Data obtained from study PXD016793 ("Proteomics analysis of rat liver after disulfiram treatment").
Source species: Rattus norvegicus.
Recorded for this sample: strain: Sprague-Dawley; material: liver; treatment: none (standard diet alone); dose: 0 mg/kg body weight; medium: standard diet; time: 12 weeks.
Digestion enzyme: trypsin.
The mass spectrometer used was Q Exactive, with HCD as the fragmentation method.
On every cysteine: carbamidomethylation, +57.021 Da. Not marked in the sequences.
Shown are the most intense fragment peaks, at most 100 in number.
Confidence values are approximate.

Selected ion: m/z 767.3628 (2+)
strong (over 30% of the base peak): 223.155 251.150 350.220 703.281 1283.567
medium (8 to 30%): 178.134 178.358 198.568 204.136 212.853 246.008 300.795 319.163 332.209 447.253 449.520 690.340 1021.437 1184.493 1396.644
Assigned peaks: 204.136 (y2) | 223.155 (a2) | 251.150 (b2) | 319.163 (y3) | 332.209 (b3-H2O) | 350.220 (b3) | 447.253 (y4) | 690.340 (y6) | 1021.437 (y9) | 1184.493 (y10) | 1283.567 (y11) | 1396.644 (y12)
Suggested sequence: HLVYESDQDKDGK
How sure: 0.99
Chemical formula: C65H100N18O25; Calculated mass: 1532.7107 Da; Error: +0.2 ppm; Explained intensity: 74%; Bonds covered: 8 of 12; Source protein: Calumenin (Calu, O35783); Position in protein: 272-284; Organism: Rattus norvegicus; Precursor neutral mass: 1532.711 Da